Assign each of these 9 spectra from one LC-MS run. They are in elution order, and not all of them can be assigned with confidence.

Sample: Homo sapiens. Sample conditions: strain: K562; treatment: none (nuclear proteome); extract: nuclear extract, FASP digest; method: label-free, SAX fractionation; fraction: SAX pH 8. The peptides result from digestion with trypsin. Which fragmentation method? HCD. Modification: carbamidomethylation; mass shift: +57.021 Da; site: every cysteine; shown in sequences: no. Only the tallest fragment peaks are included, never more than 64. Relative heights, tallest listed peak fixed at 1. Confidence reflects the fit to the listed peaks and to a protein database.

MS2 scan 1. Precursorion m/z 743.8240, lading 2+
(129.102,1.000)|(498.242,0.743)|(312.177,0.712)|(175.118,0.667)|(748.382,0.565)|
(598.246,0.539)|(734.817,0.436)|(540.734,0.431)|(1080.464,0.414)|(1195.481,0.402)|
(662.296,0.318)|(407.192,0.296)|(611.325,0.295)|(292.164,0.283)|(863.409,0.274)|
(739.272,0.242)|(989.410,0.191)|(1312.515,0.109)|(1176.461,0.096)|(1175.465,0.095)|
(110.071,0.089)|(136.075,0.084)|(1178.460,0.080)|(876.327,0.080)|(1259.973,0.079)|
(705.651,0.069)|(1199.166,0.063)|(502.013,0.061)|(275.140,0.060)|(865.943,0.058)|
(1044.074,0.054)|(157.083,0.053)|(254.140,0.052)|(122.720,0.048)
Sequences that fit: {"YKDGCDHIGEHR": "secure"}
Error: -5.7 ppm
Intensity explained: 82%
Precursor neutral mass: 1485.633 Da
Residues the ladder does not order: G4-C5, G9-E10
Fragment assignments:
y1 175.118
y2 312.177
y4 498.242
y5 611.325
y6 748.382
y7 863.409
y9 1080.464
y9++ 540.734
y10 1195.481
y10++ 598.246
y11++ 662.296
b2 292.164
b3 407.192
b6 739.272
b7 876.327
b8 989.410
b10 1175.465
y10-NH3 1178.460
b2-NH3 275.140
precursor-H2O++ 734.817
immonium H 110.071
immonium Y 136.075
b10 isotope 1176.461

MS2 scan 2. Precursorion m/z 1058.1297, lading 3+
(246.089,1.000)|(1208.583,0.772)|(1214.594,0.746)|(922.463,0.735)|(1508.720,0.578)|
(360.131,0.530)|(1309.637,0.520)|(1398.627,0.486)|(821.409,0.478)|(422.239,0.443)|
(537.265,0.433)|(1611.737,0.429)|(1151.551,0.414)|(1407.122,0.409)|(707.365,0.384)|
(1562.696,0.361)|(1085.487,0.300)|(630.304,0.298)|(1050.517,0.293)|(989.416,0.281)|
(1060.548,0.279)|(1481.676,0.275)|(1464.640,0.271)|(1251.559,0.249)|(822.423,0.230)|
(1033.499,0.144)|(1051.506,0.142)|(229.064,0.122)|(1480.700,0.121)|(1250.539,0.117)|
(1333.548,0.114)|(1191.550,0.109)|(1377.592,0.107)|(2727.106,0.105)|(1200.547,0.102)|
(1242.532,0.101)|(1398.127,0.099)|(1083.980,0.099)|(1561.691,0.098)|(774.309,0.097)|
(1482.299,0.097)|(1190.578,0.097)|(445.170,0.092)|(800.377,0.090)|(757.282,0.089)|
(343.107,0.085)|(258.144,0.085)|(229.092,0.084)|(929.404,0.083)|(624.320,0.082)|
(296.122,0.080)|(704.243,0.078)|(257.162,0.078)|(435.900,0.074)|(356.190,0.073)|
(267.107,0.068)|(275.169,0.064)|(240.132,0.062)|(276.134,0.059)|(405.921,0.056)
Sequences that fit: {"MNNPSETSKPSMESGDGNTGTQTNGLDFQK": "secure"}
Error: -1.5 ppm
Intensity explained: 63%
Precursor neutral mass: 3171.367 Da
Residues the ladder does not order: M1-N2, P4-E6, S8-K9, P10-D16, G17-N18, G25-L26, Q29-K30
Fragment assignments:
y2 275.169
y3 422.239
y4 537.265
y6 707.365
y7 821.409
y8 922.463
y9 1050.517
y10 1151.551
y11 1208.583
y12 1309.637
y14 1480.700
y24++ 1250.539
y27++ 1407.122
b2 246.089
b3 360.131
b7 774.309
b9 989.416
y2-NH3 258.144
y9-NH3 1033.499
y11-H2O 1190.578
y11-NH3 1191.550
y21-NH3++ 1083.980
y27-H2O++ 1398.127
y27-NH3++ 1398.627
b2-NH3 229.064
b3-NH3 343.107
b7-NH3 757.282
internal NN 229.092
internal FQ 276.134
internal PSME 445.170
internal PSETSK 630.304

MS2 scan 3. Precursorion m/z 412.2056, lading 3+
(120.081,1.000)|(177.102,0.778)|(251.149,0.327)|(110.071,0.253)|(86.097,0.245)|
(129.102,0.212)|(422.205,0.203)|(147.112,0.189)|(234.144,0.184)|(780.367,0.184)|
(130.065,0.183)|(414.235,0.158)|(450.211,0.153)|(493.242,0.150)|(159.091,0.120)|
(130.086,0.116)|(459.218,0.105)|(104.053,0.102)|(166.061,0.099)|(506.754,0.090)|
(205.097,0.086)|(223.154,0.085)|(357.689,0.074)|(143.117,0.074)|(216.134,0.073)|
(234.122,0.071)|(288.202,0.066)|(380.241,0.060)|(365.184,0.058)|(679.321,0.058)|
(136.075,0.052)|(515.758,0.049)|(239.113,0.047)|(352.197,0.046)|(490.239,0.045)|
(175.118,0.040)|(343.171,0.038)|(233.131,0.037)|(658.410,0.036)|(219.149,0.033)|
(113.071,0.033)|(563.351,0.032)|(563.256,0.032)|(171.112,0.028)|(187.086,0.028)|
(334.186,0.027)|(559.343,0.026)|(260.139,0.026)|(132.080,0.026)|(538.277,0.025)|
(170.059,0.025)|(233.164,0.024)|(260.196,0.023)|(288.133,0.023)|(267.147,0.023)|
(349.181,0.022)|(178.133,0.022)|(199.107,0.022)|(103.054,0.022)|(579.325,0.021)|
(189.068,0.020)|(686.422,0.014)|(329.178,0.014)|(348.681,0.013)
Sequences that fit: {"GFLHTWAGMSK": "secure"}
Error: -1.2 ppm
Intensity explained: 77%
Precursor neutral mass: 1233.595 Da
Residues the ladder does not order: G1-F2
Fragment assignments:
y1 147.112
y2 234.144
y3 365.184
y4 422.205
y5 493.242
y6 679.321
y7 780.367
y8++ 459.218
y9++ 515.758
b2 205.097
y1-H2O 129.102
y1-NH3 130.086
y2-H2O 216.134
y8-H2O++ 450.211
y9-H2O++ 506.754
b2-H2O 187.086
b5-H2O 538.277
a2 177.102
internal GM 189.068
internal LH-CO 223.154
internal HT 239.113
internal LH 251.149
internal TW-CO 260.139
internal TW 288.133
internal LHT-H2O 334.186
internal LHT 352.197
immonium L/I 86.097
immonium M 104.053
immonium H 110.071
immonium F 120.081
immonium W 159.091

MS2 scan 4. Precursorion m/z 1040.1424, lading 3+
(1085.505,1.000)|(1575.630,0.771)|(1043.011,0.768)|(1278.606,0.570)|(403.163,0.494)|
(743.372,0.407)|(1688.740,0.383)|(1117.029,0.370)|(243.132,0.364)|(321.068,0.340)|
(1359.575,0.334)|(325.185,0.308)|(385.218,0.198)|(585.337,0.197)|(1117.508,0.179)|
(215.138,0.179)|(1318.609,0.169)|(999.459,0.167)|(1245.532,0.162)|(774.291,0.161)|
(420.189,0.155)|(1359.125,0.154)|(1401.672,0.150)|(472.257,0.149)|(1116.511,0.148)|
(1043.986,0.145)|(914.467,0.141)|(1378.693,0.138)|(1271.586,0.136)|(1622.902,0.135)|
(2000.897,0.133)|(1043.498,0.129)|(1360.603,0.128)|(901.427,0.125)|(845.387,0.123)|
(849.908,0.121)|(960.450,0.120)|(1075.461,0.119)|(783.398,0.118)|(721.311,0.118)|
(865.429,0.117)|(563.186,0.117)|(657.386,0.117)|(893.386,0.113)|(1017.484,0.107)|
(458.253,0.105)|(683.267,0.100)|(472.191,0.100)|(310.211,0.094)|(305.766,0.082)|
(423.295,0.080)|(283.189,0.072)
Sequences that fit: {"LECCPNLFSPVLISENCPENCSIHTK": "secure"}
Error: +0.8 ppm
Intensity explained: 62%
Precursor neutral mass: 3117.405 Da
Residues the ladder does not order: L1-E2, P5-N6, P10-V11, S14-E15, P18-C21, S22-I23, H24-K26
Fragment assignments:
y3 385.218
y5 585.337
y9 1085.505
y10 1245.532
y11 1359.575
y13 1575.630
y14 1688.740
y15++ 901.427
y17++ 999.459
y18++ 1043.011
y19++ 1116.511
y22++ 1278.606
b2 243.132
b3 403.163
b4 563.186
b6 774.291
a2 215.138
internal PVL 310.211
internal CC 321.068
internal PNL 325.185
internal PVLI 423.295
internal PNLF 472.257

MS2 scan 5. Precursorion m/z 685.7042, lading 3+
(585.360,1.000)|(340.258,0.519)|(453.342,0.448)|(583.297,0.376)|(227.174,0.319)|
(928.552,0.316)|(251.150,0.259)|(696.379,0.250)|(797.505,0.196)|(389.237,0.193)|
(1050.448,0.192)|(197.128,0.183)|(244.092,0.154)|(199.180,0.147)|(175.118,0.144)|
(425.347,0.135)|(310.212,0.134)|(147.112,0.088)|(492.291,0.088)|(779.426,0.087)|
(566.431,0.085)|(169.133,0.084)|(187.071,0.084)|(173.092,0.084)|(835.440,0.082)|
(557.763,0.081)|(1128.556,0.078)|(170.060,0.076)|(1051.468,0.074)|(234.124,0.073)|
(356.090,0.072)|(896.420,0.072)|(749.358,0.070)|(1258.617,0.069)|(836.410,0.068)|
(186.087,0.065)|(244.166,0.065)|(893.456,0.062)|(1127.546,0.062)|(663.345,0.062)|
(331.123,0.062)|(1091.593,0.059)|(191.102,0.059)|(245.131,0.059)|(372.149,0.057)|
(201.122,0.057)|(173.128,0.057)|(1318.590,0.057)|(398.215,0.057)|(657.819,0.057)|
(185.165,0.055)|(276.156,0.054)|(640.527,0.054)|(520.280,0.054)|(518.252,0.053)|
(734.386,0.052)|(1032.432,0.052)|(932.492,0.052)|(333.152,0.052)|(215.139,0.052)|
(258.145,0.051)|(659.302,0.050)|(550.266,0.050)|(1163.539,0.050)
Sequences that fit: {"IHFGQITSN[+0.9840]QMLVPVIEK": "uncertain", "IHFGQITSNQ[+0.9840]MLVPVIEK": "uncertain"}
These differ only in where the modification sits.
Precursor neutral mass: 2054.091 Da
Fragment assignments (best match):
y1 147.112
y2 276.156
y3 389.237
y5 585.360
y7 797.505
y8 928.552
b2 251.150
b3 398.215
b5 583.297
b6 696.379
b10 1127.546
y2-H2O 258.145
b7-H2O 779.426
internal LVP 310.212
internal SN[+0.9840]Q 331.123
internal FGQ 333.152
b10 isotope 1128.556

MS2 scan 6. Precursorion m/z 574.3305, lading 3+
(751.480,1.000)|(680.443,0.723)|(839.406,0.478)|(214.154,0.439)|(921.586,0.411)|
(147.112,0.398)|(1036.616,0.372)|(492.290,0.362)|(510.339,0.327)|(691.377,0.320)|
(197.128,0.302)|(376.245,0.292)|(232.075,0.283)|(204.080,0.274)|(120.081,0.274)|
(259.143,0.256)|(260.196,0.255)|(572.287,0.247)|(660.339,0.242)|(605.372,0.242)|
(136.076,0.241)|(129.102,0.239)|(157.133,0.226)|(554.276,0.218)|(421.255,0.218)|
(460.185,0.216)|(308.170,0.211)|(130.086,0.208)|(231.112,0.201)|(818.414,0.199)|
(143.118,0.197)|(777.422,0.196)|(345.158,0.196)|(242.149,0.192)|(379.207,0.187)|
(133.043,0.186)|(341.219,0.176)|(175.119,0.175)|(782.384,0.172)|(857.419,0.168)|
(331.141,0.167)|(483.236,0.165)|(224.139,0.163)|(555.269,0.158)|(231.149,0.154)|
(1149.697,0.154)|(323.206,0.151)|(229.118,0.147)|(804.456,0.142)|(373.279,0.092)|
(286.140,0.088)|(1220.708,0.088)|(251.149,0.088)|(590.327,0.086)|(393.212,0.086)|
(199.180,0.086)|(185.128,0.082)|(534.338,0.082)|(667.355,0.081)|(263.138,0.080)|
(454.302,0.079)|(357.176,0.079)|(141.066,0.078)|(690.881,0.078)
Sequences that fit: {"QLVCALN[+0.9840]GLAGIHIIK": "secure"}
Error: -0.5 ppm
Intensity explained: 69%
Precursor neutral mass: 1719.970 Da
Residues the ladder does not order: Q1-L2, C4-A5, G11-I12
Fragment assignments:
y1 147.112
y2 260.196
y3 373.279
y4 510.339
y6 680.443
y7 751.480
y7++ 376.245
y9 921.586
y10 1036.616
y11 1149.697
y13++ 690.881
b2 242.149
b3 341.219
b5 572.287
b8 857.419
y1-H2O 129.102
y1-NH3 130.086
b2-H2O 224.139
b3-H2O 323.206
b4-H2O 483.236
b5-H2O 554.276
b6-H2O 667.355
b7-H2O 782.384
b8-H2O 839.406
a2 214.154
internal AL-CO 157.133
internal AL 185.128
internal CA-CO 204.080
internal LN[+0.9840] 229.118
internal CA 232.075
internal IH 251.149
internal LN[+0.9840]G 286.140
internal GIH 308.170
internal VCA 331.141
internal CAL 345.158
internal ALN[+0.9840]G 357.176
internal AGIH 379.207
internal GIHI 421.255
internal CALN[+0.9840] 460.185
immonium C(cam) 133.043

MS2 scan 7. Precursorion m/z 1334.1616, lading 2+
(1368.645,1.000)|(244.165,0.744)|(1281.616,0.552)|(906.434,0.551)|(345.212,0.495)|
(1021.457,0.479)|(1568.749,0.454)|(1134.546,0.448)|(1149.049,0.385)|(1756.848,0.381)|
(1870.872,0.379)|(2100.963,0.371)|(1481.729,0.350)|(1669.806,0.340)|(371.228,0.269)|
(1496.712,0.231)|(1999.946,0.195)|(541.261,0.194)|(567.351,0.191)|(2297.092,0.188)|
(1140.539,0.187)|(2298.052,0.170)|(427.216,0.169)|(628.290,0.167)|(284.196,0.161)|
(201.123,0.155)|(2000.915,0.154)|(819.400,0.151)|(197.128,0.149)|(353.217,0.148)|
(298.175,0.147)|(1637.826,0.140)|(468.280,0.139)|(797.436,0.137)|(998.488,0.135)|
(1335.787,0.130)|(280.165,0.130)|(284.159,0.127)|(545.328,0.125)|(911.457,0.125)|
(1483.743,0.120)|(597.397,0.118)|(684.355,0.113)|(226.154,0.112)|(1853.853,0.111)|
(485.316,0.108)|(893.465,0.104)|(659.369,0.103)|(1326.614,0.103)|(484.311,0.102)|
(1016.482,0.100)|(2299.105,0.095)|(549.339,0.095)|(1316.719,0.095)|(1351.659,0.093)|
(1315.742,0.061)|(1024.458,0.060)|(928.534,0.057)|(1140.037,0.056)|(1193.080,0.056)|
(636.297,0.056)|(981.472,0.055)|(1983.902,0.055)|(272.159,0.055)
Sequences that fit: {"VALSPVTENSTSLSFLDSCNSLTPK": "secure"}
Error: -0.8 ppm
Intensity explained: 81%
Precursor neutral mass: 2666.309 Da
Residues the ladder does not order: V1-L3, S21-L22, P24-K25
Fragment assignments:
y2 244.165
y3 345.212
y5 545.328
y6 659.369
y7 819.400
y8 906.434
y9 1021.457
y10 1134.546
y11 1281.616
y12 1368.645
y13 1481.729
y14 1568.749
y15 1669.806
y16 1756.848
y17 1870.872
y18 1999.946
y19 2100.963
y21 2297.092
y21++ 1149.049
b3 284.196
b4 371.228
b5 468.280
b6 567.351
b8 797.436
y2-H2O 226.154
y17-NH3 1853.853
y21-H2O++ 1140.037
y21-NH3++ 1140.539
b4-H2O 353.217
b6-H2O 549.339
b9-H2O 893.465
internal PV 197.128
internal LS 201.123
internal ALS 272.159
internal LSP-H2O 280.165
internal SPV 284.159
internal LSP 298.175
internal PVTE 427.216
internal PVTEN 541.261
internal PVTENS 628.290

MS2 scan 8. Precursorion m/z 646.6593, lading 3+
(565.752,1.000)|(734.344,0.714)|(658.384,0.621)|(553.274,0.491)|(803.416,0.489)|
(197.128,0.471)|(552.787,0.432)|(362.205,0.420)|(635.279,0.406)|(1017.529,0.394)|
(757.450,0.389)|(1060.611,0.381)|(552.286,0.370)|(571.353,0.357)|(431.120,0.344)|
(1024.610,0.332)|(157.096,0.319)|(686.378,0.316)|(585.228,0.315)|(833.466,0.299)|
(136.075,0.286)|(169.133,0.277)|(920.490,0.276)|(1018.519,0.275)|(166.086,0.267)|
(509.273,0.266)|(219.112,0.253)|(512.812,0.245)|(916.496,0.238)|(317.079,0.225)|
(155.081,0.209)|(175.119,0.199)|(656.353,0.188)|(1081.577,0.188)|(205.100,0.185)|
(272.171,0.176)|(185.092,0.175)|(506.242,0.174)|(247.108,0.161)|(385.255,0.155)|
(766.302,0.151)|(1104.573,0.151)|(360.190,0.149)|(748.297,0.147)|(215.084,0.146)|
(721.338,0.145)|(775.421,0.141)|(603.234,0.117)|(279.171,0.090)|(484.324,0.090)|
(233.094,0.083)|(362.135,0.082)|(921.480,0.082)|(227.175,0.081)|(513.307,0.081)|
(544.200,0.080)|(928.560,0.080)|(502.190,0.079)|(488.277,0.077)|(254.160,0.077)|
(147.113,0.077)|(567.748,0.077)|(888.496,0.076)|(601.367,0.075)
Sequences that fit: {"MTEPVYLSPSFDSVLPR": "secure"}
Error: -2.3 ppm
Intensity explained: 26%
Precursor neutral mass: 1936.956 Da
Residues the ladder does not order: M1-T2, P4-L7
Fragment assignments:
y1 175.119
y2 272.171
y3 385.255
y4 484.324
y5 571.353
y6 686.378
y7 833.466
y8 920.490
y9 1017.529
y9++ 509.273
y10 1104.573
y10++ 552.787
b2 233.094
b3 362.135
y2-H2O 254.160
b2-H2O 215.084
a2 205.100
internal PVY 360.190
immonium Y 136.075

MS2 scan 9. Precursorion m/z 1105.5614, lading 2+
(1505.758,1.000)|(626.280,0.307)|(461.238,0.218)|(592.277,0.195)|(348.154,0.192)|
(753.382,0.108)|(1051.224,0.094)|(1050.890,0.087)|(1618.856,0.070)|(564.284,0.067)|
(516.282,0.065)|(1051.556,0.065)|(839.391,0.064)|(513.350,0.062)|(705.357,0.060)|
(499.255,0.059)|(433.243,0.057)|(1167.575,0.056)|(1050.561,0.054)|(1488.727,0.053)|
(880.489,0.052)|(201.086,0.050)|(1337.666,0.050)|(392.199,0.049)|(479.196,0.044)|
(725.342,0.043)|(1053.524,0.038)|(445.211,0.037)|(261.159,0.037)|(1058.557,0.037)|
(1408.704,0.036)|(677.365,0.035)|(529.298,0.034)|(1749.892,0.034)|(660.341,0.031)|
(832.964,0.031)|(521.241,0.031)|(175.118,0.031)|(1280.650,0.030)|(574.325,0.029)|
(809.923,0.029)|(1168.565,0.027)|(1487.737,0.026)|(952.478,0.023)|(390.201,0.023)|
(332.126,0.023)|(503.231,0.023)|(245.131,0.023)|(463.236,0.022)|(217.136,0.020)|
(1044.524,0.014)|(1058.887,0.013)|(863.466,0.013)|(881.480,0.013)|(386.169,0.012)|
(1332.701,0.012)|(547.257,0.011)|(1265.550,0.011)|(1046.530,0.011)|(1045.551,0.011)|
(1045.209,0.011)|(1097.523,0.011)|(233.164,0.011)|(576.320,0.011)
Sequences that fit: {"AEFLMIPAGLNTLNVPGCHR": "secure"}
Error: -2.4 ppm
Intensity explained: 72%
Precursor neutral mass: 2209.108 Da
Residues the ladder does not order: A1-E2, L10-N11, P16-H19
Fragment assignments:
y1 175.118
y5 626.280
y6 725.342
y7 839.391
y8 952.478
y9 1053.524
y11 1280.650
y12 1337.666
y13 1408.704
y14 1505.758
y14++ 753.382
y15++ 809.923
y16 1749.892
b2 201.086
b3 348.154
b4 461.238
b5 592.277
b6 705.357
y14-H2O 1487.737
y14-NH3 1488.727
a4 433.243
a5 564.284
a6 677.365
internal LM-CO 217.136
internal FL-CO 233.164
internal LM 245.131
internal FL 261.159
internal EFL 390.201
internal FLM 392.199
internal EFLM 521.241